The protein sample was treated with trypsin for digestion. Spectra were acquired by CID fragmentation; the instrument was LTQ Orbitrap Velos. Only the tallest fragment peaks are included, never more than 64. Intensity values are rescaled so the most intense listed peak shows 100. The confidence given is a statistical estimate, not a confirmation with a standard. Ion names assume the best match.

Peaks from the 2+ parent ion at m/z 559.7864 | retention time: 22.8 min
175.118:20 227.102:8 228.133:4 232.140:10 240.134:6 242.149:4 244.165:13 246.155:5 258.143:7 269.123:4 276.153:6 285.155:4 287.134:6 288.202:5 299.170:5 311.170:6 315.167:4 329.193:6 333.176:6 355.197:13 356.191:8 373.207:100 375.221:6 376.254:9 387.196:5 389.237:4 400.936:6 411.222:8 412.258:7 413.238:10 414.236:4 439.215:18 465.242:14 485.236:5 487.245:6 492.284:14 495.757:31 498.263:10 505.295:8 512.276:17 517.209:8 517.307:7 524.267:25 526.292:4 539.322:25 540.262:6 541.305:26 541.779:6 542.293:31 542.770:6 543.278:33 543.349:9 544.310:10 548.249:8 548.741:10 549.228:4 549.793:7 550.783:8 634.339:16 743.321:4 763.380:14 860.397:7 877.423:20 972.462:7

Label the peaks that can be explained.
y(3)	376.254
y(4)	505.295
y(5)	634.339
y(6)	763.380
y(7)	877.423
y(7)^2	439.215
y(8)^2	495.757
y(9)^2	524.267
b(3)	242.149
b(4)	356.191
b(5)	485.236
b(7)	743.321
b(9)	972.462
y(7)-17	860.397
y(8)-17^2	487.245
prec-18^2	550.783
internal GLN	285.155

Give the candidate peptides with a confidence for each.
- AGLNEEETKK [99%]

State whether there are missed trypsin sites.
Count: 1. Location: after K9.